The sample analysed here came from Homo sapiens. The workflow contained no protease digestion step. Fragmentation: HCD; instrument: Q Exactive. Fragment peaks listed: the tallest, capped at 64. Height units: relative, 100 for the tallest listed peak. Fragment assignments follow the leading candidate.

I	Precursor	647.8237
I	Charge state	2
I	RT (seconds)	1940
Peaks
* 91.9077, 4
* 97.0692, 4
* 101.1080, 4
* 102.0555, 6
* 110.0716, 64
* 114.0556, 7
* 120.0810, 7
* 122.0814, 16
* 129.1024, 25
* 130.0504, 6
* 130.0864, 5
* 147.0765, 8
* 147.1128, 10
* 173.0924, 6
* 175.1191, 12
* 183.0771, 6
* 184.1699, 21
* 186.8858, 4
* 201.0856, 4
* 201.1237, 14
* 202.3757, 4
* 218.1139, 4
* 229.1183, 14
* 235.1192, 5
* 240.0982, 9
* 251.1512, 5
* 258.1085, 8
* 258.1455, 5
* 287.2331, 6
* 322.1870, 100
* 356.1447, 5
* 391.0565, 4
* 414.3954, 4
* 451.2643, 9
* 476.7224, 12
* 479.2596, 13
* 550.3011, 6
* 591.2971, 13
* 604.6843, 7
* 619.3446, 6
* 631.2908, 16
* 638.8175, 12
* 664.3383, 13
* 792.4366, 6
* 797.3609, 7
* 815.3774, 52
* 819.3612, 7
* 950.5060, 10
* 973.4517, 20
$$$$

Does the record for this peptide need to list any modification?
Yes, acetylation on the N-terminus.

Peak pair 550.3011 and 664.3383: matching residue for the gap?
A difference of 114.0372 is observed; it matches asparagine (N), residue mass 114.0429.

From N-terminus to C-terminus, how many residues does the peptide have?
12 residues in total.

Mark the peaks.
y(1) (175.12); y(2) (322.19); y(4) (550.30); y(5) (664.34); y(6) (792.44); y(8) (950.51); y(11)^2 (591.30); b(1) (114.06); b(2) (201.09); b(3) (258.11); b(10) (973.45); b(2)-18 (183.08); b(3)-18 (240.10); a(2) (173.09); parent-18^2 (638.82); immonium K (101.11); immonium F (120.08)

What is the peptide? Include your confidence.
[Acetyl]-ASGSGTKNLDFR (0.99)